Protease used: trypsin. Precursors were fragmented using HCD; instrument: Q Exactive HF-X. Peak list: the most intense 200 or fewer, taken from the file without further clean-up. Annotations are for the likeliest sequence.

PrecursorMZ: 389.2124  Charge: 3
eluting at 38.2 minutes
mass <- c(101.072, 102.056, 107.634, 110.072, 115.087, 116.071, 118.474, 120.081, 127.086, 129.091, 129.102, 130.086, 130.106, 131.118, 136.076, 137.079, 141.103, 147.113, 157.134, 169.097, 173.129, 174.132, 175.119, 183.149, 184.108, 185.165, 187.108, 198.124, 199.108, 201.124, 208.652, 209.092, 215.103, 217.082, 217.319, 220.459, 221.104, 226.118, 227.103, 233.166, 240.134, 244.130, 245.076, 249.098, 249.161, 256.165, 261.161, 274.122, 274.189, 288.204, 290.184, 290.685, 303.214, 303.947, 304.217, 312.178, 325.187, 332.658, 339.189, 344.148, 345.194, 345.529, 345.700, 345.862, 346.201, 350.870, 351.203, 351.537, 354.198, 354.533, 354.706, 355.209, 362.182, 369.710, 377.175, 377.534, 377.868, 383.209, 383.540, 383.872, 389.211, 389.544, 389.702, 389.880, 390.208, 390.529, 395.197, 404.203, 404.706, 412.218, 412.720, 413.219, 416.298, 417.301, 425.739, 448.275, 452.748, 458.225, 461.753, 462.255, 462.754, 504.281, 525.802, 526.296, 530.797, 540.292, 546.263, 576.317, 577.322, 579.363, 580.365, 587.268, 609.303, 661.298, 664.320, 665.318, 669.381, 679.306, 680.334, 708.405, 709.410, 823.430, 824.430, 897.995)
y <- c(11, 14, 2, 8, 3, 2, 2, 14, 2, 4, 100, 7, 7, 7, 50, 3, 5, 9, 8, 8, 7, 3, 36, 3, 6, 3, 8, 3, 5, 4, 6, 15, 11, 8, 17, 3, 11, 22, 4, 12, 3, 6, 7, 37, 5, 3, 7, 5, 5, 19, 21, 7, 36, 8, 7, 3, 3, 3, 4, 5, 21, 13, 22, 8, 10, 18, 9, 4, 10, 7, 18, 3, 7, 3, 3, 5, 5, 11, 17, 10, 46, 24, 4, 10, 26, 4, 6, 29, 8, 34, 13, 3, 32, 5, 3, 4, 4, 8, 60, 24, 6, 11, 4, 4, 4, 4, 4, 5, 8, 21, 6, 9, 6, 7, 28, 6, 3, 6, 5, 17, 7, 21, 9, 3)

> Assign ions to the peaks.
175.119 is y1; 303.214 is y2; 416.298 is y3; 208.652 is y3^2+; 579.363 is y4; 290.184 is y4^2+; 708.405 is y5; 354.706 is y5^2+; 823.430 is y6; 412.218 is y6^2+; 461.753 is y7^2+; 525.802 is y8^2+; 350.870 is y8^3+; 244.130 is b2; 458.225 is b4; 587.268 is b5; 345.700 is y5-H2O^2+; 452.748 is y7-H2O^2+; 226.118 is b2-H2O; 227.103 is b2-NH3; 325.187 is b3-H2O; 221.104 is b4-NH3^2+; 383.209 is prec-H2O^3+; 383.540 is prec-NH3^3+; 389.211 is prec^3+; 187.108 is internal VD-CO; 215.103 is internal VD; 217.082 is internal DE-CO; 245.076 is internal DE; 344.148 is internal VDE; 102.056 is immonium E; 136.076 is immonium Y; 137.079 is immonium Y isotope; 290.685 is y4^2+ isotope; 304.217 is y2 isotope; 346.201 is y5-H2O^2+ isotope; 351.203 is y8^3+ isotope; 351.537 is y8^3+ 2nd isotope; 355.209 is y5^2+ isotope; 383.872 is prec-NH3^3+ isotope; 389.544 is prec^3+ isotope; 389.880 is prec^3+ 2nd isotope; 412.720 is y6^2+ isotope; 413.219 is y6^2+ 2nd isotope; 417.301 is y3 isotope; 462.255 is y7^2+ isotope; 462.754 is y7^2+ 2nd isotope; 580.365 is y4 isotope; 709.410 is y5 isotope; 824.430 is y6 isotope

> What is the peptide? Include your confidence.
DKVDEYIKR
P(correct): 99%
Could also be: none close